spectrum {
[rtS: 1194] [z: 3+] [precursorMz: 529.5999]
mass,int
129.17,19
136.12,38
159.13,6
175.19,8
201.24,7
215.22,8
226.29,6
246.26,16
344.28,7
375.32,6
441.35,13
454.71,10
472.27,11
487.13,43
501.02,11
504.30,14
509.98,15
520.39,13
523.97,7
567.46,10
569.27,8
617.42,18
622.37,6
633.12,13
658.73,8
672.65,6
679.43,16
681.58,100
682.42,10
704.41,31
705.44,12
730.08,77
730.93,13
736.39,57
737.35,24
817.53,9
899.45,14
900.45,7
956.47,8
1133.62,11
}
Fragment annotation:
175.19  y1
246.26  y2
375.32  y3
504.30  y4
617.42  y5
704.41  y6
509.98  y8++
1133.62  y9
567.46  y9++
633.12  y10++
681.58  y11++
454.71  y11+++
730.08  y12++
487.13  y12+++
226.29  b2
569.27  b5
501.02  y8-H2O++
523.97  prec-H2O+++
705.44  y6 iso1
Top hit: KPPMDEK[Carbamidomethyl]SLEEAR (moderate, 65%); KPPMDE[Carbamidomethyl]KSLEEAR (very weak, 5%)
Positional isomers that this scan does not fully resolve.

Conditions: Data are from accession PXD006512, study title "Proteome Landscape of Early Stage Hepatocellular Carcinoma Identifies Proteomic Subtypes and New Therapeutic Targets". The sample originates from Homo sapiens. Digested with trypsin. Mass spectrometer Orbitrap Fusion, fragmentation HCD. Fragment m/z values are accurate only to about 0.5.